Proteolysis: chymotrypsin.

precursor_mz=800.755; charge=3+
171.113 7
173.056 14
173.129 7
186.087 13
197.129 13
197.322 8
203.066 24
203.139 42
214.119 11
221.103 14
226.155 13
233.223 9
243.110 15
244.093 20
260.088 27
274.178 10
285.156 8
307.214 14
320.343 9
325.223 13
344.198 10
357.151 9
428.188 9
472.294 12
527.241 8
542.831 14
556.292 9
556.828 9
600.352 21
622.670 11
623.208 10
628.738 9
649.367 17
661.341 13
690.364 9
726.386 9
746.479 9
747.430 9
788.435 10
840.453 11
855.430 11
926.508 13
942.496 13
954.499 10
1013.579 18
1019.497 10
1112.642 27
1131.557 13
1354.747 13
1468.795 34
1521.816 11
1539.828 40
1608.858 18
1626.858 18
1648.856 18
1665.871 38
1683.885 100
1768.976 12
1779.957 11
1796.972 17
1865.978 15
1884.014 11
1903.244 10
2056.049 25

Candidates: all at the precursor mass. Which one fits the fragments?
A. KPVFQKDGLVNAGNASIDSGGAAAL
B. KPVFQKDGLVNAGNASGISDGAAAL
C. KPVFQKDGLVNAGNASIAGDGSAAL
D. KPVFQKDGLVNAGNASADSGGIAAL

The answer is KPVFQKDGLVNAGNASGISDGAAAL, option B.

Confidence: 99%
Ion assignments:
* 1683.885 = b17
* 203.139 = y2
* 1539.828 = b15
* 1665.871 = b17-H2O
* 1468.795 = b14
* 1112.642 = b10
* 260.088 = internal SDG
* 2056.049 = b21
* 203.066 = internal SD
* 600.352 = b5
* 244.093 = internal DGA
* 1608.858 = b16-H2O
* 1013.579 = b9
* 1626.858 = b16
* 649.367 = b12++
* 1796.972 = b18
* 243.110 = internal NAG
* 1865.978 = b19-H2O
* 173.056 = internal DG
* 307.214 = b3-H2O
* 186.087 = internal NA
* 325.223 = b3
* 942.496 = b19++
* 197.129 = internal PV
* 226.155 = b2
* 1354.747 = b13
* 472.294 = b4
* 1768.976 = a18
* 1779.957 = b18-NH3
* 214.119 = internal VN
* 1521.816 = b15-H2O
* 1884.014 = b19
* 344.198 = internal PVF
* 274.178 = y3
* 726.386 = b14-NH3++
* 556.828 = b10++
* 357.151 = internal NAGN
* 285.156 = internal VNA
* 171.113 = internal GL